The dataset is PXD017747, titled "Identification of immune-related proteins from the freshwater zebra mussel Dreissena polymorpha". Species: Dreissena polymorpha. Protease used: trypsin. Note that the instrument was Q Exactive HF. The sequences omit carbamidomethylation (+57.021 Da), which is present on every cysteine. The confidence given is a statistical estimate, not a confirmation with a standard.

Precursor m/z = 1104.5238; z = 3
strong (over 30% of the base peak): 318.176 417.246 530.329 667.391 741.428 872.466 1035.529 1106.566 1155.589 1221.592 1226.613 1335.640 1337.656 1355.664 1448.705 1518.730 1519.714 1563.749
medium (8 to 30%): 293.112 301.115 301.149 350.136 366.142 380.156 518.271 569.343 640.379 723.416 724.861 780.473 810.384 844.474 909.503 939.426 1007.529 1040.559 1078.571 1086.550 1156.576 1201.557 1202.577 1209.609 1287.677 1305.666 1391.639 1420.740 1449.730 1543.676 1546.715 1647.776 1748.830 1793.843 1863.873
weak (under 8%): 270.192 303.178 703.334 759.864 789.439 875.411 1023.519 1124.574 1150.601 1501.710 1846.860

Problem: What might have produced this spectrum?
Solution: RILGEATMYADNIDTEYEADMELHLVNGK - 0.99

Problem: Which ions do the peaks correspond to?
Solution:
* 318.176 = y3
* 417.246 = y4
* 530.329 = y5
* 667.391 = y6
* 780.473 = y7
* 909.503 = y8
* 1040.559 = y9
* 1155.589 = y10
* 1226.613 = y11
* 1355.664 = y12
* 1518.730 = y13
* 759.864 = y13(2+)
* 1647.776 = y14
* 1748.830 = y15
* 1863.873 = y16
* 270.192 = b2
* 569.343 = b5
* 640.379 = b6
* 741.428 = b7
* 872.466 = b8
* 1035.529 = b9
* 518.271 = b9(2+)
* 1106.566 = b10
* 1221.592 = b11
* 1335.640 = b12
* 1448.705 = b13
* 724.861 = b13(2+)
* 1563.749 = b14
* 1793.843 = b16
* 1391.639 = b24(2+)
* 301.149 = y3-17
* 1023.519 = y9-17
* 1209.609 = y11-17
* 1337.656 = y12-18
* 1501.710 = y13-17
* 723.416 = b7-18
* 1546.715 = b14-17
* 844.474 = a8
* 1007.529 = a9
* 1078.571 = a10
* 293.112 = int(EY)
* 301.115 = int(ADN)
* 350.136 = int(YAD)